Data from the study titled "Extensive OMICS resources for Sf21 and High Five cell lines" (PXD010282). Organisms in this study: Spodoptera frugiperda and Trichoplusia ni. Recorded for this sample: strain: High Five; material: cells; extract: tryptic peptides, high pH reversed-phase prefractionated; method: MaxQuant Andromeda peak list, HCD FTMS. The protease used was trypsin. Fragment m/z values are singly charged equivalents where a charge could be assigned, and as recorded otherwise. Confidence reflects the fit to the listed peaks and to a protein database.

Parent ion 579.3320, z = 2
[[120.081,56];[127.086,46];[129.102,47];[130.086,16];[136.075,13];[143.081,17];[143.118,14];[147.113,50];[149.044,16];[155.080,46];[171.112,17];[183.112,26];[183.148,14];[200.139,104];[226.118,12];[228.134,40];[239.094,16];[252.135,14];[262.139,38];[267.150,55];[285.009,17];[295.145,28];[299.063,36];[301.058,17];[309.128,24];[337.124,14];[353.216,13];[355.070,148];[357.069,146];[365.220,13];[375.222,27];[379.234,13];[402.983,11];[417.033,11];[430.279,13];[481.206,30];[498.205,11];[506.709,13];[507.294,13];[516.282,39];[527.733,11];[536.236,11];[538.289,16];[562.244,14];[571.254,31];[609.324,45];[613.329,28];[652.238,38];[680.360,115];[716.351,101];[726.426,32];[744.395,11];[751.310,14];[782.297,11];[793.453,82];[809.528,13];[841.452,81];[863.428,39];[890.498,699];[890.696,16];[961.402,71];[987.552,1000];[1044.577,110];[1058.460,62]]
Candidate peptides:
1. LGPPLAAYLDK: secure, 99%
Precursor error: +0.2 ppm; Bonds covered: 10 of 10; Protein: ATP synthase subunit b (LOC113502221, A0A7E5WGH6); Position in protein: 109-119; Organism: Trichoplusia ni
Ion assignments:
y9+	987.55
y8+	890.50
y6+	680.36
y10+	1044.58
y7+	793.45
y1+	147.11
y1-H2O+	129.10
internal GP-CO	127.09
internal GP	155.08
y5+	609.32
internal PLAAY	516.28
y2+	262.14
y3+	375.22
internal AA	143.08
b2+	171.11
y4+	538.29
y1-NH3+	130.09
internal GPP	252.14
a2+	143.12
Y immonium	136.08
internal PPLA	379.23
internal PLAA	353.22
b4+	365.22